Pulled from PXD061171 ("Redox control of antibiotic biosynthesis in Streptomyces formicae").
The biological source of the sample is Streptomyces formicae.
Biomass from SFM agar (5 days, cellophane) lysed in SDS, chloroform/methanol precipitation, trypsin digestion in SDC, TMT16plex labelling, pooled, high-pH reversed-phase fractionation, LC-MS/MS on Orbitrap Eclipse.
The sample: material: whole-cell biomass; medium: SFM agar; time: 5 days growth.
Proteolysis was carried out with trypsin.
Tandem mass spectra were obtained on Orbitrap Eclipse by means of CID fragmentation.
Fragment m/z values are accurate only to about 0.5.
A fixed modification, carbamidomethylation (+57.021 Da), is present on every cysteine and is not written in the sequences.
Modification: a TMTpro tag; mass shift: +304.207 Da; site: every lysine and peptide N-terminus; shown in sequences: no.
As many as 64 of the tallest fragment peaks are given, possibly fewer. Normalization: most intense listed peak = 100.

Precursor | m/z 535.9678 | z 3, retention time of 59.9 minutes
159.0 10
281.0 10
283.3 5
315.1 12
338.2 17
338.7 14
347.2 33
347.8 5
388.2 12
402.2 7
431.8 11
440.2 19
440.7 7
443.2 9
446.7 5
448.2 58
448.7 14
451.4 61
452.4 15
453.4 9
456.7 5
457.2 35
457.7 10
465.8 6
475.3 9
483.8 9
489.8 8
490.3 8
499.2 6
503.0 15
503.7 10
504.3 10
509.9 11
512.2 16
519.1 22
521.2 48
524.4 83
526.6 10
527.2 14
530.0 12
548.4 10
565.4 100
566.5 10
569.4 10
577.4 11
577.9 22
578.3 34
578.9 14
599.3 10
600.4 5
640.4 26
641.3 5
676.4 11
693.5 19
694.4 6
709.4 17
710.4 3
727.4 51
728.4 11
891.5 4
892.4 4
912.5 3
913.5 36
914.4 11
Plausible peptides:
- TYASWQNK - secure, 99%
Mods: only the fixed ones | Chemical formula: C61[13C]14H114N14[15N]4O20 | Calculated mass: 1604.8808 Da | Intensity explained: 59% | From protein: Luciferase-like domain-containing protein (KY5_5762c, A0A291QG57) | Residues: 247-254 | Neutral mass: 1604.882 Da
Matched peaks: y1 at 451.4, y2 at 565.4, y2^2+ at 283.3, y3 at 693.5, y3^2+ at 347.2, y4^2+ at 440.2, y5^2+ at 483.8, b2 at 569.4, b3 at 640.4, b4 at 727.4, b5 at 913.5, b5^2+ at 457.2, b6^2+ at 521.2, b7^2+ at 578.3, y2-NH3 at 548.4, b4-H2O at 709.4, b5-H2O^2+ at 448.2, parent-H2O^3+ at 530.0, imm. W at 159.0, y1 isotope at 452.4, y2 isotope at 566.5, b3 isotope at 641.3, y3 isotope at 694.4, b4-H2O isotope at 710.4, b4 isotope at 728.4, b5 isotope at 914.4